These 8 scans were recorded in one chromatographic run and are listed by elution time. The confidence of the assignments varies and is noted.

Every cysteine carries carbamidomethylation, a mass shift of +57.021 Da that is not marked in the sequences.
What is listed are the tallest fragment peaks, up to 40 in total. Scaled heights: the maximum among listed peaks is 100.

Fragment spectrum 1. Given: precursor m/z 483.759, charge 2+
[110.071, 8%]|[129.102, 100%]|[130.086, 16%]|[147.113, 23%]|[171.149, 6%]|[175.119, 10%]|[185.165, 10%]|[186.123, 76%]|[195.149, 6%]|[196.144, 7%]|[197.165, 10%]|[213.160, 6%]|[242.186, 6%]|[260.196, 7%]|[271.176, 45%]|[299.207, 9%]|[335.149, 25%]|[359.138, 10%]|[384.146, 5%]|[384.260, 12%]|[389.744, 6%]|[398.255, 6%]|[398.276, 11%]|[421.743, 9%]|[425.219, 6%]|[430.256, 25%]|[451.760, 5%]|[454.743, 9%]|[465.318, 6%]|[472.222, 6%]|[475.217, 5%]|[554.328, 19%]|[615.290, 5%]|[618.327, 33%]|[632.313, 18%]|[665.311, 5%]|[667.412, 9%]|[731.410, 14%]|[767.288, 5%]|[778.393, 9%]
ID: KLCM[Dioxidation]AALK
Confidence: 40%
Other candidates: n/a
Marked peaks:
[110.071, 8%] "n/a"|[129.102, 100%] "y1-H2O"|[130.086, 16%] "y1-NH3"|[147.113, 23%] "y1"|[171.149, 6%] "n/a"|[175.119, 10%] "n/a"|[185.165, 10%] "n/a"|[186.123, 76%] "n/a"|[195.149, 6%] "n/a"|[196.144, 7%] "n/a"|[197.165, 10%] "n/a"|[213.160, 6%] "n/a"|[242.186, 6%] "b2"|[260.196, 7%] "y2"|[271.176, 45%] "n/a"|[299.207, 9%] "n/a"|[335.149, 25%] "n/a"|[359.138, 10%] "n/a"|[384.146, 5%] "n/a"|[384.260, 12%] "y4-H2O"|[389.744, 6%] "n/a"|[398.255, 6%] "n/a"|[398.276, 11%] "n/a"|[421.743, 9%] "n/a"|[425.219, 6%] "n/a"|[430.256, 25%] "n/a"|[451.760, 5%] "n/a"|[454.743, 9%] "n/a"|[465.318, 6%] "n/a"|[472.222, 6%] "n/a"|[475.217, 5%] "n/a"|[554.328, 19%] "n/a"|[615.290, 5%] "n/a"|[618.327, 33%] "n/a"|[632.313, 18%] "n/a"|[665.311, 5%] "n/a"|[667.412, 9%] "n/a"|[731.410, 14%] "n/a"|[767.288, 5%] "n/a"|[778.393, 9%] "n/a"

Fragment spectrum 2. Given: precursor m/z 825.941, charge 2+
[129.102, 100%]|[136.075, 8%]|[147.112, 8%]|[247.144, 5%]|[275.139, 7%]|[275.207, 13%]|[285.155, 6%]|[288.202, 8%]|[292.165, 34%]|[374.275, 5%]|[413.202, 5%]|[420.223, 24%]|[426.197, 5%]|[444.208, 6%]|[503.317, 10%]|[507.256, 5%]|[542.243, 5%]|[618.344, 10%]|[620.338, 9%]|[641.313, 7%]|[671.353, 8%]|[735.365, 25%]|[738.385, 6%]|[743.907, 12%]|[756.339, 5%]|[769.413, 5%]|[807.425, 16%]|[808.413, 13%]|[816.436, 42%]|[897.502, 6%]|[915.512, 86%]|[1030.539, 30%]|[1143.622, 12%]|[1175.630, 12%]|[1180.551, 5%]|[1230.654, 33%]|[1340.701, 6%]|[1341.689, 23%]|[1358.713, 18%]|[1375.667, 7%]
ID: YKQSLDPTVDEVKK via the M+1 peak
Confidence: 99%
Other candidates: n/a
Marked peaks:
[129.102, 100%] "y1-H2O"|[136.075, 8%] "immonium Y"|[147.112, 8%] "y1"|[247.144, 5%] "n/a"|[275.139, 7%] "b2-NH3"|[275.207, 13%] "y2"|[285.155, 6%] "n/a"|[288.202, 8%] "n/a"|[292.165, 34%] "b2"|[374.275, 5%] "y3"|[413.202, 5%] "SLDP internal"|[420.223, 24%] "b3"|[426.197, 5%] "n/a"|[444.208, 6%] "QSLD internal"|[503.317, 10%] "y4"|[507.256, 5%] "b4"|[542.243, 5%] "PTVDE internal"|[618.344, 10%] "y5"|[620.338, 9%] "b5"|[641.313, 7%] "PTVDEV internal"|[671.353, 8%] "y12-NH3 2+"|[735.365, 25%] "b6"|[738.385, 6%] "n/a"|[743.907, 12%] "y13 2+"|[756.339, 5%] "n/a"|[769.413, 5%] "n/a"|[807.425, 16%] "n/a"|[808.413, 13%] "n/a"|[816.436, 42%] "prec-H2O 2+"|[897.502, 6%] "y8-H2O"|[915.512, 86%] "y8"|[1030.539, 30%] "y9"|[1143.622, 12%] "y10"|[1175.630, 12%] "n/a"|[1180.551, 5%] "n/a"|[1230.654, 33%] "y11"|[1340.701, 6%] "y12-H2O"|[1341.689, 23%] "y12-NH3"|[1358.713, 18%] "y12"|[1375.667, 7%] "b12"

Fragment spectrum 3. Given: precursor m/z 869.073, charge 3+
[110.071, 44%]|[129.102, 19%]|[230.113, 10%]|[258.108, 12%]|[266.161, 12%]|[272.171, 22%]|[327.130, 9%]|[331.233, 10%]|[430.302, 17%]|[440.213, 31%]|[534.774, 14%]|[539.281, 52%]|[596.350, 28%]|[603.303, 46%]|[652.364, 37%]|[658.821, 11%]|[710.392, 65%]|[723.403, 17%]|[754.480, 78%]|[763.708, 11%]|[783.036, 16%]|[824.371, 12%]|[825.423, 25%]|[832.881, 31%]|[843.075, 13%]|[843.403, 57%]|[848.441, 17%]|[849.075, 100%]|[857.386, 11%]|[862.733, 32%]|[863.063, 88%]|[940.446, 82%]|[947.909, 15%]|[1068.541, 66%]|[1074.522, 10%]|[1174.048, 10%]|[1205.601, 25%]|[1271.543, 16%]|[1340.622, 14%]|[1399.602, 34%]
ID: VFVESSETLDYQ[Deamidated]MAFADSHLWK via the M+1 peak
Confidence: 30%
Other candidates: VFVESSETLDYQMAFADSHLWK via the M+2 peak (10%)
Deamidation and a 13C precursor both add about 1 Da.
Marked peaks (top candidate):
[110.071, 44%] "immonium H"|[129.102, 19%] "y1-H2O"|[230.113, 10%] "n/a"|[258.108, 12%] "n/a"|[266.161, 12%] "n/a"|[272.171, 22%] "n/a"|[327.130, 9%] "n/a"|[331.233, 10%] "n/a"|[430.302, 17%] "n/a"|[440.213, 31%] "n/a"|[534.774, 14%] "n/a"|[539.281, 52%] "n/a"|[596.350, 28%] "n/a"|[603.303, 46%] "y10 2+"|[652.364, 37%] "y5-H2O"|[658.821, 11%] "n/a"|[710.392, 65%] "n/a"|[723.403, 17%] "n/a"|[754.480, 78%] "n/a"|[763.708, 11%] "n/a"|[783.036, 16%] "n/a"|[824.371, 12%] "n/a"|[825.423, 25%] "n/a"|[832.881, 31%] "n/a"|[843.075, 13%] "n/a"|[843.403, 57%] "n/a"|[848.441, 17%] "n/a"|[849.075, 100%] "n/a"|[857.386, 11%] "n/a"|[862.733, 32%] "prec-H2O 3+"|[863.063, 88%] "prec-NH3 3+"|[940.446, 82%] "n/a"|[947.909, 15%] "n/a"|[1068.541, 66%] "n/a"|[1074.522, 10%] "y9"|[1174.048, 10%] "n/a"|[1205.601, 25%] "y10"|[1271.543, 16%] "n/a"|[1340.622, 14%] "n/a"|[1399.602, 34%] "b12"

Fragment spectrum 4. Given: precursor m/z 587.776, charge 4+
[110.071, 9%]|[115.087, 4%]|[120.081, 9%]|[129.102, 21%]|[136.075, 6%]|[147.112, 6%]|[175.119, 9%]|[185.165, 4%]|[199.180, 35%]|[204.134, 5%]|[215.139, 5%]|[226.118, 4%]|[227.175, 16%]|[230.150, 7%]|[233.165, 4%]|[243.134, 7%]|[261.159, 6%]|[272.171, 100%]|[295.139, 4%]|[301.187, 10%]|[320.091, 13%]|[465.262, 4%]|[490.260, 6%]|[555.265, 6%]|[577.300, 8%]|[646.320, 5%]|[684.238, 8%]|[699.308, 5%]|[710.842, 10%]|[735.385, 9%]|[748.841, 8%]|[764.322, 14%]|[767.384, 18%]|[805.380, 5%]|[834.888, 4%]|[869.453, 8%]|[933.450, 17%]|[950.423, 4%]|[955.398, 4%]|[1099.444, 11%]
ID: GDM[Oxidation]FLVANLGTKEPCHSSDPR via the M+1 peak
Confidence: 65%
Other candidates: n/a
Marked peaks:
[110.071, 9%] "immonium H"|[115.087, 4%] "n/a"|[120.081, 9%] "immonium F"|[129.102, 21%] "n/a"|[136.075, 6%] "n/a"|[147.112, 6%] "n/a"|[175.119, 9%] "y1"|[185.165, 4%] "n/a"|[199.180, 35%] "n/a"|[204.134, 5%] "n/a"|[215.139, 5%] "n/a"|[226.118, 4%] "n/a"|[227.175, 16%] "n/a"|[230.150, 7%] "n/a"|[233.165, 4%] "n/a"|[243.134, 7%] "n/a"|[261.159, 6%] "n/a"|[272.171, 100%] "y2"|[295.139, 4%] "n/a"|[301.187, 10%] "n/a"|[320.091, 13%] "b3"|[465.262, 4%] "n/a"|[490.260, 6%] "n/a"|[555.265, 6%] "n/a"|[577.300, 8%] "n/a"|[646.320, 5%] "n/a"|[684.238, 8%] "PCHSSD internal"|[699.308, 5%] "n/a"|[710.842, 10%] "n/a"|[735.385, 9%] "n/a"|[748.841, 8%] "n/a"|[764.322, 14%] "n/a"|[767.384, 18%] "n/a"|[805.380, 5%] "n/a"|[834.888, 4%] "y15 2+"|[869.453, 8%] "n/a"|[933.450, 17%] "n/a"|[950.423, 4%] "n/a"|[955.398, 4%] "y8"|[1099.444, 11%] "n/a"

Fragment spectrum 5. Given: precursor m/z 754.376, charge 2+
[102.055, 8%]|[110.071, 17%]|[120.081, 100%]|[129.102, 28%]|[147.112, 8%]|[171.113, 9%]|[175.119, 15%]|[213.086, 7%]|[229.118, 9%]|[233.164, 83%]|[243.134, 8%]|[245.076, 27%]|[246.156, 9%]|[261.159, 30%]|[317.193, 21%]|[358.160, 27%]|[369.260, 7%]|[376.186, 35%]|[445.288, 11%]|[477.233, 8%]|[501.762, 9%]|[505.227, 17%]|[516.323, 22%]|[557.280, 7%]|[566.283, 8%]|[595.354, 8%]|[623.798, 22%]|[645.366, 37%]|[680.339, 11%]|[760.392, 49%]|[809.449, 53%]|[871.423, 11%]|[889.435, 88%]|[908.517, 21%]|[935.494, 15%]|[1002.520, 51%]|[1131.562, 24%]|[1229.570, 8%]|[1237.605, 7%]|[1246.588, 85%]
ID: FLDELEDEAKAAR via the M+1 peak
Confidence: 99%
Other candidates: n/a
Marked peaks:
[102.055, 8%] "immonium E"|[110.071, 17%] "n/a"|[120.081, 100%] "immonium F"|[129.102, 28%] "n/a"|[147.112, 8%] "n/a"|[171.113, 9%] "n/a"|[175.119, 15%] "y1"|[213.086, 7%] "n/a"|[229.118, 9%] "LD internal"|[233.164, 83%] "a2"|[243.134, 8%] "EL internal"|[245.076, 27%] "DE internal"|[246.156, 9%] "y2"|[261.159, 30%] "b2"|[317.193, 21%] "y3"|[358.160, 27%] "LDE internal"|[369.260, 7%] "n/a"|[376.186, 35%] "b3"|[445.288, 11%] "y4"|[477.233, 8%] "a4"|[501.762, 9%] "y9 2+"|[505.227, 17%] "b4"|[516.323, 22%] "y5"|[557.280, 7%] "y10-H2O 2+"|[566.283, 8%] "y10 2+"|[595.354, 8%] "n/a"|[623.798, 22%] "y11 2+"|[645.366, 37%] "y6"|[680.339, 11%] "y12 2+"|[760.392, 49%] "y7"|[809.449, 53%] "n/a"|[871.423, 11%] "y8-H2O"|[889.435, 88%] "y8"|[908.517, 21%] "n/a"|[935.494, 15%] "n/a"|[1002.520, 51%] "y9"|[1131.562, 24%] "y10"|[1229.570, 8%] "y11-NH3"|[1237.605, 7%] "n/a"|[1246.588, 85%] "y11"

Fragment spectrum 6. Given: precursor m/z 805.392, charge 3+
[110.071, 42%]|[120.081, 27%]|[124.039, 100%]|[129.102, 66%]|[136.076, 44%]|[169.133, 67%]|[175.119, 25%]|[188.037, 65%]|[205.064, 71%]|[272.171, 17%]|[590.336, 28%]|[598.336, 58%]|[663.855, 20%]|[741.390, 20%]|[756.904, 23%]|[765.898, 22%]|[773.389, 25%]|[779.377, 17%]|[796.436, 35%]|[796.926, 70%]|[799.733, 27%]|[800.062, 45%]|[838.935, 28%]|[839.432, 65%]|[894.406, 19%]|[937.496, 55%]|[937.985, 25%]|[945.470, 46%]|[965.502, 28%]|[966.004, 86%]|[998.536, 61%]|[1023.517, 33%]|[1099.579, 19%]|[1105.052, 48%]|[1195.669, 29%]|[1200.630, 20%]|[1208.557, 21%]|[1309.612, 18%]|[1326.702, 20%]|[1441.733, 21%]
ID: GM[Oxidation]YDGPVFDLTTTPKGGTPAGSAR via the M+2 peak
Confidence: 90%
Other candidates: n/a
Marked peaks:
[110.071, 42%] "n/a"|[120.081, 27%] "immonium F"|[124.039, 100%] "n/a"|[129.102, 66%] "n/a"|[136.076, 44%] "immonium Y"|[169.133, 67%] "n/a"|[175.119, 25%] "y1"|[188.037, 65%] "n/a"|[205.064, 71%] "b2"|[272.171, 17%] "n/a"|[590.336, 28%] "n/a"|[598.336, 58%] "n/a"|[663.855, 20%] "n/a"|[741.390, 20%] "n/a"|[756.904, 23%] "n/a"|[765.898, 22%] "n/a"|[773.389, 25%] "y9"|[779.377, 17%] "n/a"|[796.436, 35%] "n/a"|[796.926, 70%] "n/a"|[799.733, 27%] "n/a"|[800.062, 45%] "n/a"|[838.935, 28%] "y17 2+"|[839.432, 65%] "y17 2+ M+1"|[894.406, 19%] "n/a"|[937.496, 55%] "n/a"|[937.985, 25%] "n/a"|[945.470, 46%] "n/a"|[965.502, 28%] "y20 2+"|[966.004, 86%] "y20 2+ M+1"|[998.536, 61%] "y11"|[1023.517, 33%] "n/a"|[1099.579, 19%] "y12"|[1105.052, 48%] "n/a"|[1195.669, 29%] "n/a"|[1200.630, 20%] "y13"|[1208.557, 21%] "n/a"|[1309.612, 18%] "n/a"|[1326.702, 20%] "n/a"|[1441.733, 21%] "n/a"

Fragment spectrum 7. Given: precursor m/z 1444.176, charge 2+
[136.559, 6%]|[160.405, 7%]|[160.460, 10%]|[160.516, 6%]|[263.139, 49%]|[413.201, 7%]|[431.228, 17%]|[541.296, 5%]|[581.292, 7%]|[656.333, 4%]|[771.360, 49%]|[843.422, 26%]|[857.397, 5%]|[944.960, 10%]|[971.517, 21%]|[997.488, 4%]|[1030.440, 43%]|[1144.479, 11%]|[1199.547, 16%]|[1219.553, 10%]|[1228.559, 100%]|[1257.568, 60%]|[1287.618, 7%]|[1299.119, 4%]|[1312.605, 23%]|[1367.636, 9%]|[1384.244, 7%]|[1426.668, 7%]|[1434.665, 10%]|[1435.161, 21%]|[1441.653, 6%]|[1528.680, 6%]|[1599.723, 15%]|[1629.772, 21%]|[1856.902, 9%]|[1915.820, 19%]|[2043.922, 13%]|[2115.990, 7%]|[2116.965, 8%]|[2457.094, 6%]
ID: VVGDREN[Deamidated]GSDNLPSSAGSGDKPLSDPAPF via the M+1 peak
Confidence: 90%
Other candidates: n/a
Marked peaks:
[136.559, 6%] "n/a"|[160.405, 7%] "n/a"|[160.460, 10%] "n/a"|[160.516, 6%] "n/a"|[263.139, 49%] "y2"|[413.201, 7%] "PLSD internal"|[431.228, 17%] "y4"|[541.296, 5%] "n/a"|[581.292, 7%] "PLSDPA internal"|[656.333, 4%] "b6"|[771.360, 49%] "b7"|[843.422, 26%] "y8"|[857.397, 5%] "n/a"|[944.960, 10%] "n/a"|[971.517, 21%] "y9"|[997.488, 4%] "n/a"|[1030.440, 43%] "b10"|[1144.479, 11%] "b11"|[1199.547, 16%] "n/a"|[1219.553, 10%] "b25-H2O 2+"|[1228.559, 100%] "b25 2+"|[1257.568, 60%] "b12"|[1287.618, 7%] "y13"|[1299.119, 4%] "n/a"|[1312.605, 23%] "b27 2+"|[1367.636, 9%] "n/a"|[1384.244, 7%] "n/a"|[1426.668, 7%] "n/a"|[1434.665, 10%] "prec-H2O 2+"|[1435.161, 21%] "prec-NH3 2+"|[1441.653, 6%] "b14"|[1528.680, 6%] "b15"|[1599.723, 15%] "b16"|[1629.772, 21%] "y17"|[1856.902, 9%] "y19"|[1915.820, 19%] "b20"|[2043.922, 13%] "b21"|[2115.990, 7%] "y22"|[2116.965, 8%] "n/a"|[2457.094, 6%] "n/a"

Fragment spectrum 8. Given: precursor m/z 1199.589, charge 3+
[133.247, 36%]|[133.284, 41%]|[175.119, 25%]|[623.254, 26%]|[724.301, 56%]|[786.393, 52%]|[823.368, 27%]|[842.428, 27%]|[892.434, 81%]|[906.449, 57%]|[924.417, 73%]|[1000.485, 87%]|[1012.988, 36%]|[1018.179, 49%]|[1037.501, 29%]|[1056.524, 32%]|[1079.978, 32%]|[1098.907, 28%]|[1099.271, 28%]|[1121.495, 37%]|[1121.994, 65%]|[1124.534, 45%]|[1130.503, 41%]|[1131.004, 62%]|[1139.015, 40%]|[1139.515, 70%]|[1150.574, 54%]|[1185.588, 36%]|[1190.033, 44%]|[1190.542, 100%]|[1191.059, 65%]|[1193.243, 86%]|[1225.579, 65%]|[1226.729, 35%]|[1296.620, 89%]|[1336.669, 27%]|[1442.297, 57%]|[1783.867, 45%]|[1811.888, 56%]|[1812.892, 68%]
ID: IAEDDGKPRPAFSNALEPDFKATSITVTGSGSCR via the M+2 peak
Confidence: 90%
Other candidates: n/a
Marked peaks:
[133.247, 36%] "n/a"|[133.284, 41%] "n/a"|[175.119, 25%] "y1"|[623.254, 26%] "y6"|[724.301, 56%] "y7"|[786.393, 52%] "y15 2+"|[823.368, 27%] "y8"|[842.428, 27%] "n/a"|[892.434, 81%] "y17 2+"|[906.449, 57%] "b17 2+"|[924.417, 73%] "y9"|[1000.485, 87%] "n/a"|[1012.988, 36%] "n/a"|[1018.179, 49%] "n/a"|[1037.501, 29%] "y10"|[1056.524, 32%] "n/a"|[1079.978, 32%] "n/a"|[1098.907, 28%] "n/a"|[1099.271, 28%] "n/a"|[1121.495, 37%] "n/a"|[1121.994, 65%] "n/a"|[1124.534, 45%] "y11"|[1130.503, 41%] "n/a"|[1131.004, 62%] "n/a"|[1139.015, 40%] "n/a"|[1139.515, 70%] "n/a"|[1150.574, 54%] "b11"|[1185.588, 36%] "b22 2+"|[1190.033, 44%] "n/a"|[1190.542, 100%] "n/a"|[1191.059, 65%] "n/a"|[1193.243, 86%] "prec-NH3 3+"|[1225.579, 65%] "y12"|[1226.729, 35%] "n/a"|[1296.620, 89%] "y13"|[1336.669, 27%] "n/a"|[1442.297, 57%] "n/a"|[1783.867, 45%] "y17"|[1811.888, 56%] "b17"|[1812.892, 68%] "b17 M+1"

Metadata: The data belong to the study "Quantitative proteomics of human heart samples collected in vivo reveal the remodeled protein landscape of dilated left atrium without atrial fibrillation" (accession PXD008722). The sample analysed here came from Homo sapiens. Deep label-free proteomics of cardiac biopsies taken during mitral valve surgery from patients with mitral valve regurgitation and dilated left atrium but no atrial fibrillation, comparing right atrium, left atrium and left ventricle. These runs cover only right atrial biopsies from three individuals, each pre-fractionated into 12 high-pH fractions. The sample: material: right atrium biopsy; clinical group: mitral valve regurgitation; fraction: 9. Cleaved with trypsin. For these measurements the instrument was Q Exactive and fragmentation was done by HCD.